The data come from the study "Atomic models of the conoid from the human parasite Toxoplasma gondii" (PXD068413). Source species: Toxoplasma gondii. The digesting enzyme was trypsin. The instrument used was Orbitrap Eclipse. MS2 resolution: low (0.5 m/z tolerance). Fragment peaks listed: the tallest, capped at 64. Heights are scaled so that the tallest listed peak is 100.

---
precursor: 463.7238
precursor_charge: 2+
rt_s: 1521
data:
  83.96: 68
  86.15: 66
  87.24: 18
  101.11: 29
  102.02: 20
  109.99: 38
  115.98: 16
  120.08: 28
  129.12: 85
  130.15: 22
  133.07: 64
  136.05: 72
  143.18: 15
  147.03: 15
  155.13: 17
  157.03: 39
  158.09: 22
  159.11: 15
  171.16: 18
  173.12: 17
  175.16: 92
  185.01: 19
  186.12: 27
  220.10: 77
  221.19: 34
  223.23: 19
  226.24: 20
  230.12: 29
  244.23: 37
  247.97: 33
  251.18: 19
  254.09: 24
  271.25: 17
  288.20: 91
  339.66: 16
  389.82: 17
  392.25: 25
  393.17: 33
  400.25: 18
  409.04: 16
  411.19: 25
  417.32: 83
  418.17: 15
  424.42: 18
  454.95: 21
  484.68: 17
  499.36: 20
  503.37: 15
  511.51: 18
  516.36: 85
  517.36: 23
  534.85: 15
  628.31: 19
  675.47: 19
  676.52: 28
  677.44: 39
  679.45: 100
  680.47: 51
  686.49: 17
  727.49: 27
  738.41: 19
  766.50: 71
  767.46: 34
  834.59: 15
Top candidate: C[Carbamidomethyl]SYVEIR
Match confidence: secure, 99%
Modified residues: carbamidomethylation on C1; Calculated mass: 925.4328 Da; Error: +0.3 ppm; Matched intensity: 52%; Backbone bonds with an ion: 6 of 6; Protein: Kinesin motor domain-containing protein (TGME49_267370, S8EYX5); Species: Toxoplasma gondii; Neutral mass: 925.433 Da
Annotated peaks: 175.16 = y1, 288.20 = y2, 417.32 = y3, 516.36 = y4, 679.45 = y5, 766.50 = y6, 247.97 = b2, 411.19 = b3, 271.25 = y2-17, 400.25 = y3-17, 499.36 = y4-17, 230.12 = b2-18, 393.17 = b3-18, 133.07 = a1, 220.10 = a2, 454.95 = prec-18^2, 86.15 = L/I immonium, 136.05 = Y immonium, 418.17 = y3 13C, 517.36 = y4 13C, 680.47 = y5 13C, 767.46 = y6 13C